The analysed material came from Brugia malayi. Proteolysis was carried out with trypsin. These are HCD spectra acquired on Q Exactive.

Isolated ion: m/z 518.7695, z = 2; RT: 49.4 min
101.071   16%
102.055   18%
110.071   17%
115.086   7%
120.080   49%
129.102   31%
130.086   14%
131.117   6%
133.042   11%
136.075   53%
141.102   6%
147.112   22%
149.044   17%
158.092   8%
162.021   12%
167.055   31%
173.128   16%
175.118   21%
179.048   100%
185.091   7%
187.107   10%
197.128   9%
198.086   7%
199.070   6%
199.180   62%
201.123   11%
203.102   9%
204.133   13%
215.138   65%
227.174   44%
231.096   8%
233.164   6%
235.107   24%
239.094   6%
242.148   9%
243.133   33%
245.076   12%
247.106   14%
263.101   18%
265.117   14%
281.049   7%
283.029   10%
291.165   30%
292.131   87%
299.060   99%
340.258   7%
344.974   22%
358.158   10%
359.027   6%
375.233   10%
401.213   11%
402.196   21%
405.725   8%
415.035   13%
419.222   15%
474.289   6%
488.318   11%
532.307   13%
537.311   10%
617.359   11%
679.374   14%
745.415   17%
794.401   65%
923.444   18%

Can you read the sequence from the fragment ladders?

The precursor at m/z 518.7695, charge 2+, has a neutral mass of 1035.524 Da.

y series, C-terminal end first, starting from the mass of water plus a proton (19.018):
y1 147.112: +128.094 = K
y2 204.133: +57.021 = G
y3 291.165: +87.032 = S
y4 419.222: +128.057 = Q
y5 532.307: +113.085 = L/I
y6 679.374: +147.067 = F
y7 794.401: +115.027 = D
y8 923.444: +129.043 = E
From the final y ion to the full peptide (MH+): 113.09 = L/I

The b ladder begins at 1.007 (a proton) and is read from the N-terminus:
b2 243.133: +242.126 = perhaps E + L/I, or K + N (order unknown)
b3 358.158: +115.025 = D

Match: LEDFIQSGK, calculated mass 1035.524 Da. The mass differences alone cannot distinguish L from I.

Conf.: very high
Peak annotations: Q immonium = 101.07 | E immonium = 102.06 | F immonium = 120.08 | y1-H2O = 129.10 | y1-NH3 = 130.09 | y1 = 147.11 | y2-NH3 = 187.11 | y2 = 204.13 | a2 = 215.14 | b2 = 243.13 | y3 = 291.17 | b3 = 358.16 | y4-H2O = 401.21 | y4-NH3 = 402.20 | y4 = 419.22 | y5 = 532.31 | y6 = 679.37 | y7 = 794.40 | y8 = 923.44